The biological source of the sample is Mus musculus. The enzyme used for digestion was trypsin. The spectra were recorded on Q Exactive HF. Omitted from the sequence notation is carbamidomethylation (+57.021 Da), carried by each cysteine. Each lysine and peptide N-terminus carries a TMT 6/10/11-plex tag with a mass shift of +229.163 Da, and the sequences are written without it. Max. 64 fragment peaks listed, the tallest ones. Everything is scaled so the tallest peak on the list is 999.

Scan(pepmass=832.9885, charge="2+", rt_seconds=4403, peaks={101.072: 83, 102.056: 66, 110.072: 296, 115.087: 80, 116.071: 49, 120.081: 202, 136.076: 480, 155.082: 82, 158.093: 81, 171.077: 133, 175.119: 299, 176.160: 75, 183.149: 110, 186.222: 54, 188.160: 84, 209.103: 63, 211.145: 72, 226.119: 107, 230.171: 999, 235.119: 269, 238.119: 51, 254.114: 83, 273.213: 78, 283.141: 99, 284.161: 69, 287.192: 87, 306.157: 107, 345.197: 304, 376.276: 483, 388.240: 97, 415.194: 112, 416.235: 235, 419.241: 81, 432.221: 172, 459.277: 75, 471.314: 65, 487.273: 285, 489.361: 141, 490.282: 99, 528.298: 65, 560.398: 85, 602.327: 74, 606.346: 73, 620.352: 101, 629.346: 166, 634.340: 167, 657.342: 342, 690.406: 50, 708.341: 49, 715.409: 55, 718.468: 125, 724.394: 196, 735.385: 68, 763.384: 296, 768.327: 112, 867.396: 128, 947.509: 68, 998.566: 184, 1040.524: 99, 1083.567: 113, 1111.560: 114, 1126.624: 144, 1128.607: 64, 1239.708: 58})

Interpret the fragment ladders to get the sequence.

The neutral mass is 1663.962 Da for the 2+ precursor at m/z 832.9885.

Reading from the C-terminal end, the y series starts at water plus a proton (19.018):
y1 376.276: +357.258 = K(+229.16)
y2 489.361: +113.085 = L/I
y3 560.398: +71.037 = A
y5 718.468: +158.070 = possibly A + S, or G + T (order not shown)
From: last y ion; to: whole peptide (MH+); difference: 946.50 = residues not identified by this step

The b-ion series, read from the N-terminus, with a start of 1.007 (one proton):
b1 345.197: +344.190 = D with the terminal +229.16
b2 416.235: +71.038 = A
b3 487.273: +71.038 = A
b4 634.340: +147.067 = F
b5 763.384: +129.044 = E
b7 947.509: +184.125 = possibly A + L/I (order not shown)

Combined: DAAFE<184.125><158.070>ALK. These steps give only the mass of each gap. Read L as L or I.

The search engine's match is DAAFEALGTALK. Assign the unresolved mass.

AL weighs 184.121, for the gap of 184.125.
GT weighs 158.069, for the gap of 158.070.
Its calculated mass is 1663.955 Da, and the precursor gives 1663.962.

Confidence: 0.99
Fragment ions: 102.06 Imm-E, 120.08 Imm-F, 230.17 intact tag, 345.20 b1, 376.28 y1, 388.24 a2, 416.24 b2, 459.28 a3, 487.27 b3, 489.36 y2, 560.40 y3, 606.35 a4, 634.34 b4, 718.47 y5, 735.39 a5, 763.38 b5, 947.51 b7